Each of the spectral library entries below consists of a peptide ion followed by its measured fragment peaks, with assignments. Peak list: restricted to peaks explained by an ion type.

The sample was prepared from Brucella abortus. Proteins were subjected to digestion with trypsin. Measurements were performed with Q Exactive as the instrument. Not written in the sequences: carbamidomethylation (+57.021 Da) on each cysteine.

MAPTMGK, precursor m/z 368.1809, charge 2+
129.103	21	y1-H2O
147.113	16	y1
186.124	11	y2-H2O
203.085	24	b2
204.135	48	y2
267.141	69	y5^2+
312.137	11	internal-PTM-H2O
330.149	4	internal-PTM
335.175	63	y3
387.170	8	internal-PTMG
418.211	4	y4-H2O
436.224	49	y4
515.266	11	y5-H2O
533.277	100	y5
604.315	27	y6
P(correct): 0.99